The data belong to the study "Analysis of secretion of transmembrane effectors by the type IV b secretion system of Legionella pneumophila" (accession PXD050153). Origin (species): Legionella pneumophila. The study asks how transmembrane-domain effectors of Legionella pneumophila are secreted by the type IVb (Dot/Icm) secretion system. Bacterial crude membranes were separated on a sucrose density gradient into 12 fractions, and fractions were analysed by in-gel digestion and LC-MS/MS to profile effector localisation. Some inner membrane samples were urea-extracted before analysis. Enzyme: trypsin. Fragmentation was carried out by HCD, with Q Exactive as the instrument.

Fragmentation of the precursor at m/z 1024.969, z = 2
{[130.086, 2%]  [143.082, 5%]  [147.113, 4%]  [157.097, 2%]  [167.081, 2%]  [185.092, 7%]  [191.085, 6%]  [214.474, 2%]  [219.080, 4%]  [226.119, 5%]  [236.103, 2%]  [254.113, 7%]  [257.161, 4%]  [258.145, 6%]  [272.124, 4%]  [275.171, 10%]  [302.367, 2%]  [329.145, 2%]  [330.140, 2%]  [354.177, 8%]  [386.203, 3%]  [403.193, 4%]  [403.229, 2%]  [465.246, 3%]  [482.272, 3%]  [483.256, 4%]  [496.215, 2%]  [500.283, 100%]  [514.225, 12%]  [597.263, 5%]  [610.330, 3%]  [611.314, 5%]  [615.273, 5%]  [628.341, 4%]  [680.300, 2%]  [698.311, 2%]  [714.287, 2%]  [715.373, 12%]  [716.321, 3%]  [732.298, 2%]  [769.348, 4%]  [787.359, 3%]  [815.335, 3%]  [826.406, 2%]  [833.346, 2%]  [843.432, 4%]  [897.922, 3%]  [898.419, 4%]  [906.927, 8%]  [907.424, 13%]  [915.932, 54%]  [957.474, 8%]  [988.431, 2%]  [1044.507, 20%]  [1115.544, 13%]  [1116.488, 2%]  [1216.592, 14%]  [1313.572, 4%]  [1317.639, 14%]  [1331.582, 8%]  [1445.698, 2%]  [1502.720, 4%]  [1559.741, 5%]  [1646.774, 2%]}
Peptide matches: {"SMPSSGGQTTASNQSQPQQK": 0.99}
Calculated mass: 2047.9229 Da
Intensity explained: 85%
Bonds covered: 17 of 19
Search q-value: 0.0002
Cleavage: one end was not made by the enzyme
Order not fixed by the main ion series: S1-M2, P3-S4
Marked peaks: y1 147.113 | y2 275.171 | y3 403.229 | y4 500.283 | y5 628.341 | y6 715.373 | y7 843.432 | y8 957.474 | y9 1044.507 | y10 1115.544 | y11 1216.592 | y12 1317.639 | y13 1445.698 | y14 1502.720 | y15 1559.741 | y16 1646.774 | y18++ 915.932 | b2 219.080 | b8 732.298 | b9 833.346 | y1-NH3 130.086 | y2-H2O 257.161 | y2-NH3 258.145 | y3-NH3 386.203 | y4-H2O 482.272 | y4-NH3 483.256 | y5-NH3 611.314 | y7-NH3 826.406 | y18-H2O++ 906.927 | y18-NH3++ 907.424 | b8-H2O 714.287 | b9-H2O 815.335 | a2 191.085 | internal PS-CO 157.097 | internal PS-H2O 167.081 | internal PS 185.092 | internal QP 226.119 | internal PSS-H2O 254.113 | internal PSS 272.124 | internal PSSG 329.145 | internal SNQ 330.140 | internal QPQ 354.177 | internal PSSGGQ 514.225